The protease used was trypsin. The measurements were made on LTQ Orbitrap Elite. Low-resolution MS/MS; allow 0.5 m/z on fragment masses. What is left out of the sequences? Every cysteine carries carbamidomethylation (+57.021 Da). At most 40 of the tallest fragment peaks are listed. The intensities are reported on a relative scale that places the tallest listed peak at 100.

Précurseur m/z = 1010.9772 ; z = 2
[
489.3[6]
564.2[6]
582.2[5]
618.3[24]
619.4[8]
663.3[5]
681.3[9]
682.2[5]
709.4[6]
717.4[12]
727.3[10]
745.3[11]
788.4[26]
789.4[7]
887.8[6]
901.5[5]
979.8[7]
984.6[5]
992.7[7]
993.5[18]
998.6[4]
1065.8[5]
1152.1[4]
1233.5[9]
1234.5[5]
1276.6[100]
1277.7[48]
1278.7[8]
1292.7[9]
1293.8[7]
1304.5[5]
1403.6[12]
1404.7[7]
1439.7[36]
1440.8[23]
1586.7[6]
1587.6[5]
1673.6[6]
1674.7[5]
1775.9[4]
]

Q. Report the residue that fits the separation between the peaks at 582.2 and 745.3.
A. The match is tyrosine (Y): gap 163.1, residue mass 163.1.

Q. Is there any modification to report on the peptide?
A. Yes, it carries oxidation on M1.

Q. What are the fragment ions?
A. 489.3 y3 +WQR, 618.3 y4 +E, 717.4 y5 +V, 788.4 y6 +A, 901.5 y7 +I, 1276.6 y10 +PDY, 1439.7 y11 +Y, 1586.7 y12 +F, 582.2 b5, 745.3 b6 +Y, 1233.5 b10, 1304.5 b11 +A, 1403.6 b12 +V, 564.2 b5-H2O, 727.3 b6-H2O, 619.4 y4+i, 789.4 y6+i, 1234.5 b10+i, 1277.7 y10+i, 1404.7 b12+i, 1440.8 y11+i, 1587.6 y12+i

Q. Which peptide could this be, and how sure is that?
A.
#1 M(+15.99)VTSFYPDYIAVEWQR 99%

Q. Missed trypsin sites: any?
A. It has none.

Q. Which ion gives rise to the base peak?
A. At m/z 1276.6 the ion is y10, which denotes the last 10 residues (PDYIAVEWQR), charge 1+.

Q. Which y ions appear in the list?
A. y3, y4, y5, y6, y7, y10, y11 and y12.

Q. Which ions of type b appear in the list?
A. b5, b6, b10, b11 and b12.